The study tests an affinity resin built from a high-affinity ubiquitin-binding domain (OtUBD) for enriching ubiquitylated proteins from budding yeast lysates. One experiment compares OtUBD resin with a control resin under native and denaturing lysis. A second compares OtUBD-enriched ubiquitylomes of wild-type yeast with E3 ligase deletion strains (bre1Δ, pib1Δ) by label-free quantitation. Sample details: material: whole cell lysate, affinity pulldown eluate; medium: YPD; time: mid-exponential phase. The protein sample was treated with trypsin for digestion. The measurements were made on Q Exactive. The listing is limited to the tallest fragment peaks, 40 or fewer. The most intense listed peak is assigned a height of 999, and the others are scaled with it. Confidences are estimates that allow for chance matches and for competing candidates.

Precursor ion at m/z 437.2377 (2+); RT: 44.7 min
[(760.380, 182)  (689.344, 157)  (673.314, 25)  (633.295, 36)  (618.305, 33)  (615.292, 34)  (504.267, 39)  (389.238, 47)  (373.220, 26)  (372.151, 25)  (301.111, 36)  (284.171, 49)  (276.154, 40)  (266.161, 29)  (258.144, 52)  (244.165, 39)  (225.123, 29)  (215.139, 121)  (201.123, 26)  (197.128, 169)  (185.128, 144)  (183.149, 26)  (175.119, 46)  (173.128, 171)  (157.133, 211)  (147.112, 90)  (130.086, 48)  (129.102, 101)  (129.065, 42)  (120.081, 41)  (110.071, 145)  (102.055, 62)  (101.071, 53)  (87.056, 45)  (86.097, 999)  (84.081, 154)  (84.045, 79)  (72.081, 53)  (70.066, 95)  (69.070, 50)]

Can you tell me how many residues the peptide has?
8 amino acid residues.

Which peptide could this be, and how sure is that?
IAANDLEK
Confidence in the match: very strong

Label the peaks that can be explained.
- 147.112: y1
- 276.154: y2
- 389.238: y3
- 504.267: y4
- 618.305: y5
- 689.344: y6
- 760.380: y7
- 185.128: b2
- 129.102: y1-H2O
- 130.086: y1-NH3
- 258.144: y2-H2O
- 157.133: a2
- 301.111: int AND
- 372.151: int AAND
- 84.045: imm E-H2O
- 84.081: imm K-NH3
- 86.097: imm L/I
- 87.056: imm N
- 102.055: imm E